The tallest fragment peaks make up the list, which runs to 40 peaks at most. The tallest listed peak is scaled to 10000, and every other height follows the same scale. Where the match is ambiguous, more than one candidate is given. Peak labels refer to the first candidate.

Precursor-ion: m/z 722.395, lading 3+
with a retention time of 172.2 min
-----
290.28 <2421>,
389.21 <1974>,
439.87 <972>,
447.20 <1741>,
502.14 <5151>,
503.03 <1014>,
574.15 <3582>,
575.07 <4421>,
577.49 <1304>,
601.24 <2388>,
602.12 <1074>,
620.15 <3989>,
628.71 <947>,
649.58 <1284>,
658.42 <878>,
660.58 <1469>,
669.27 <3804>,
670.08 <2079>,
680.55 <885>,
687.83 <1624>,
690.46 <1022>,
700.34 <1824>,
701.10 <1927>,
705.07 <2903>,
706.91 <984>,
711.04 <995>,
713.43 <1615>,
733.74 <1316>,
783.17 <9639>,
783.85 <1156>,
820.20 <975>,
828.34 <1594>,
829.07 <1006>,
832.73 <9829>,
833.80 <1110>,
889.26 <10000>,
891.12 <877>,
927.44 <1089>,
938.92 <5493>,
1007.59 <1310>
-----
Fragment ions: 290.28 (y2 +DR), 389.21 (y3 +V), 502.14 (y4 +L), 601.24 (y5 +V), 700.34 (y6 +V), 828.34 (y7 +Q), 927.44 (y8 +V), 577.49 (b3 +[+229.1629]-LAY), 1007.59 (b7), 620.15 (b9++ +C[+57.0215]A), 669.27 (b10++ +V), 733.74 (b11++ +Q), 783.17 (b12++ +V), 832.73 (b13++ +V), 889.26 (b14++ +L), 938.92 (b15++ +V), 660.58 (b10-H2O++), 503.03 (y4 isotope), 602.12 (y5 isotope)
Shortlist:
- [+229.1629]-LAYMLADC[+57.0215]AVQVVLVDR - 0.99
Mods: a TMT 6/10/11-plex tag on the N-terminus and carbamidomethylation on C8; Formula: C93[13C]4H162N23[15N]O27S2; Intensity explained: 67%; Neutral mass: 2164.163 Da

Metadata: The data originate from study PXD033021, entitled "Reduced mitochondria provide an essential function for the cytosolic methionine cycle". The biological material was derived from Paratrimastix pyriformis. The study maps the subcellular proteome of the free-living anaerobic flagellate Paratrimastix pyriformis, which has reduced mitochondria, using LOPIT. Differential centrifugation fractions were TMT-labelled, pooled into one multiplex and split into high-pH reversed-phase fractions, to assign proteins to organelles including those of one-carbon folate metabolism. Experimental condition: material: cells; tmt channels: differential centrifugation subcellular fractions (LOPIT). Digest: trypsin. Acquisition details: instrument Orbitrap Fusion, fragmentation CID. Fragments were measured at unit resolution, so match them within 0.5 m/z.